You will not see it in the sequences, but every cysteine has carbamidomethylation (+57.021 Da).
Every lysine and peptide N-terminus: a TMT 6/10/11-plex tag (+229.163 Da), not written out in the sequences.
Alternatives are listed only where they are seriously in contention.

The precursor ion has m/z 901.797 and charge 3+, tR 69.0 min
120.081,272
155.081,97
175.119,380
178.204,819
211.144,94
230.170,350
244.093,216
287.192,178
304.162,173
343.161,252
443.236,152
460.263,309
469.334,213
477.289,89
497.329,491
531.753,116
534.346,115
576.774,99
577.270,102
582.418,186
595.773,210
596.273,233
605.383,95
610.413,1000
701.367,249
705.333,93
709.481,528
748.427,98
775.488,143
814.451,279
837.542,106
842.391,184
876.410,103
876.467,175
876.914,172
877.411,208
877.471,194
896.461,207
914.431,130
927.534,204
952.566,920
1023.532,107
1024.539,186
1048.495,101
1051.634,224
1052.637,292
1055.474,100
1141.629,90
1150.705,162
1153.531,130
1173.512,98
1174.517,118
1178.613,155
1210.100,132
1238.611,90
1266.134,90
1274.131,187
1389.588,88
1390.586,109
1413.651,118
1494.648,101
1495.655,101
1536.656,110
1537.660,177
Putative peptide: GPLLVQDVVFTDEMAHFDRER 0.99
Mods: only the fixed ones
Formula: C117[13C]4H188N31[15N]O36S
Matched intensity: 63%
Bond coverage: 12 of 20
Observed mass: 2702.369 Da
Order not fixed by the main ion series: P2-L3, F10-D12, E13-D18
Ion assignments:
120.081,272 <imm F>
155.081,97 <unassigned>
175.119,380 <y1>
178.204,819 <unassigned>
211.144,94 <int PL>
230.170,350 <whole tag>
244.093,216 <int QD>
287.192,178 <b1>
304.162,173 <y2>
343.161,252 <int VQD>
443.236,152 <y3-NH3>
460.263,309 <y3>
469.334,213 <a3>
477.289,89 <unassigned>
497.329,491 <b3>
531.753,116 <unassigned>
534.346,115 <unassigned>
576.774,99 <unassigned>
577.270,102 <unassigned>
582.418,186 <a4>
595.773,210 <y9²⁺>
596.273,233 <y9²⁺ isotope>
605.383,95 <unassigned>
610.413,1000 <b4>
701.367,249 <unassigned>
705.333,93 <y5-NH3>
709.481,528 <b5>
748.427,98 <unassigned>
775.488,143 <unassigned>
814.451,279 <unassigned>
837.542,106 <b6>
842.391,184 <y6-NH3>
876.410,103 <y14²⁺>
876.467,175 <unassigned>
876.914,172 <y14²⁺ isotope>
877.411,208 <y14²⁺ 2nd isotope>
877.471,194 <unassigned>
896.461,207 <unassigned>
914.431,130 <unassigned>
927.534,204 <unassigned>
952.566,920 <b7>
1023.532,107 <unassigned>
1024.539,186 <unassigned>
1048.495,101 <unassigned>
1051.634,224 <b8>
1052.637,292 <b8 isotope>
1055.474,100 <unassigned>
1141.629,90 <unassigned>
1150.705,162 <b9>
1153.531,130 <unassigned>
1173.512,98 <y9-NH3>
1174.517,118 <y9-NH3 isotope>
1178.613,155 <unassigned>
1210.100,132 <unassigned>
1238.611,90 <unassigned>
1266.134,90 <unassigned>
1274.131,187 <unassigned>
1389.588,88 <y11-NH3>
1390.586,109 <y11-NH3 isotope>
1413.651,118 <unassigned>
1494.648,101 <unassigned>
1495.655,101 <unassigned>
1536.656,110 <y12-NH3>
1537.660,177 <y12-NH3 isotope>

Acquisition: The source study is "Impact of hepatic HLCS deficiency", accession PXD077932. The sample material stems from Mus musculus. Protease for the digest: trypsin. Which instrument and fragmentation? Orbitrap Fusion Lumos and HCD.